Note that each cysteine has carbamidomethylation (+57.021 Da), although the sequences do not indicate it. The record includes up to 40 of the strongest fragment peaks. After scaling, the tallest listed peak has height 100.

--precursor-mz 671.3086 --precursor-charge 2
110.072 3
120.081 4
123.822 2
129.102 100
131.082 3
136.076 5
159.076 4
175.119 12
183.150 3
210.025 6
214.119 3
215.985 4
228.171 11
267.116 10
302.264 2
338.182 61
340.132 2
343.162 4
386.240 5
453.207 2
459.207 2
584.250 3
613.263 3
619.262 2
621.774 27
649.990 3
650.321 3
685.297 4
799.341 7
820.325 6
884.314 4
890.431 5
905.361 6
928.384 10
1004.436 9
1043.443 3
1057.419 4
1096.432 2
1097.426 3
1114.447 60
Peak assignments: 175.12 -> y1+, 338.18 -> y2+, 453.21 -> y3+, 584.25 -> y4+, 685.30 -> y5+, 799.34 -> y6+, 928.38 -> y7+, 1057.42 -> y8+, 1114.45 -> y9+, 621.77 -> y10++, 228.17 -> b2+, 1004.44 -> b9+, 1096.43 -> y9-H2O+, 1097.43 -> y9-NH3+, 613.26 -> y10-NH3++, 136.08 -> imm. Y
Candidate: VKGEENTMDYR
Match confidence: 0.99
Modifications: none; Molecular formula: C55H88N16O21S; Precursor mass error: -0.3 ppm; Matched intensity: 54%; Species: Ectocarpus siliculosus; Observed mass: 1340.603 Da

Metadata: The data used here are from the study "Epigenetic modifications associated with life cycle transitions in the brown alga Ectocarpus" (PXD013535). Sampled organism(s): Ectocarpus siliculosus. Experimental condition: strain: Ec32; material: histones from isolated nuclei; extract: acid-extracted histones, SDS-PAGE gel band, protease digest. Proteolysis: trypsin. These are HCD spectra acquired on Q Exactive HF-X.